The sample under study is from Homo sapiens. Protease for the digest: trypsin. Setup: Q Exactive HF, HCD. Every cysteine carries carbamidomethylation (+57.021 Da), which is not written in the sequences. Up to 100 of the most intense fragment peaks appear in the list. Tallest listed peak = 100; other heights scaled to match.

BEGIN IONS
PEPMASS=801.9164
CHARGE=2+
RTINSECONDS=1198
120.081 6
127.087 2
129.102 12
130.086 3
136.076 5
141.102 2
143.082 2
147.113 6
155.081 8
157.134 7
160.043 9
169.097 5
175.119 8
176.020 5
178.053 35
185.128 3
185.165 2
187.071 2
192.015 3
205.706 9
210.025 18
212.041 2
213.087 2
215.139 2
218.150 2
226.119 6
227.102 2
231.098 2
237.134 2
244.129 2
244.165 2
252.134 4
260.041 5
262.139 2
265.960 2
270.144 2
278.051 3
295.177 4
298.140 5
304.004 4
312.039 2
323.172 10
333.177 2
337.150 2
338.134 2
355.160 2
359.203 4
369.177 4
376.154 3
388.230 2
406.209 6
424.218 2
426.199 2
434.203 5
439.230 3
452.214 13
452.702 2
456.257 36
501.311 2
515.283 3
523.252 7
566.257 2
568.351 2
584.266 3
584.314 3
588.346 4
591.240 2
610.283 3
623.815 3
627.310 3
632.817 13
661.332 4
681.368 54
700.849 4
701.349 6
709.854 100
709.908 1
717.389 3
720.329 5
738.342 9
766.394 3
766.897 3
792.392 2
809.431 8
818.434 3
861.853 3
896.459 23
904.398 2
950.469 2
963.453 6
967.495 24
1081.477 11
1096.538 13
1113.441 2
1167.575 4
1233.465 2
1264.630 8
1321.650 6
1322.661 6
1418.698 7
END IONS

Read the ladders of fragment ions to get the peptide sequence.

The precursor, m/z 801.9164 with charge state 2+, has neutral mass 1601.818 Da.

y ions, from the C-terminus, starting at water plus a proton (19.018):
y1 175.119: +156.101 = R
y3 359.203: +184.084 = a gap, perhaps P + S
y4 456.257: +97.054 = P
y5 584.314: +128.057 = Q
y6 681.368: +97.054 = P
y7 809.431: +128.063 = Q
y8 896.459: +87.028 = S
y9 967.495: +71.036 = A
y10 1096.538: +129.043 = E
y11 1167.575: +71.037 = A
y12 1264.630: +97.055 = P
y13 1321.650: +57.020 = G
y14 1418.698: +97.048 = P
Spacing between the final y ion and MH+: 184.13 = a gap, perhaps A + L/I

That gives <184.13>PGPAEASQPQP<184.084>R; these steps do not settle the rest.

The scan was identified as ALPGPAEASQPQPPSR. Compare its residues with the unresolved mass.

AL weighs 184.121, for the gap of 184.13.
PS weighs 184.085, for the gap of 184.084.
Calculated mass 1601.816 Da; observed 1601.818 Da.

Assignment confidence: firm
Interpreted peaks:
* 175.119 = y1
* 359.203 = y3
* 456.257 = y4
* 584.314 = y5
* 681.368 = y6
* 809.431 = y7
* 896.459 = y8
* 967.495 = y9
* 1096.538 = y10
* 1167.575 = y11
* 1264.630 = y12
* 632.817 = y12^2
* 1321.650 = y13
* 661.332 = y13^2
* 1418.698 = y14
* 709.854 = y14^2
* 766.394 = y15^2
* 185.128 = b2
* 439.230 = y4-NH3
* 792.392 = y7-NH3
* 950.469 = y9-NH3
* 623.815 = y12-H2O^2
* 700.849 = y14-H2O^2
* 157.134 = a2
* 127.087 = internal PG-CO
* 141.102 = internal PA-CO
* 155.081 = internal PG
* 169.097 = internal PA
* 226.119 = internal QP
* 252.134 = internal PGP
* 298.140 = internal PAE
* 323.172 = internal PQP
* 355.160 = internal GPAE
* 369.177 = internal PAEA
* 452.214 = internal PGPAE
* 523.252 = internal PGPAEA
* 584.266 = internal PAEASQ
* 701.349 = y14-H2O^2 M+1
* 766.897 = y15^2 M+1
* 1322.661 = y13 M+1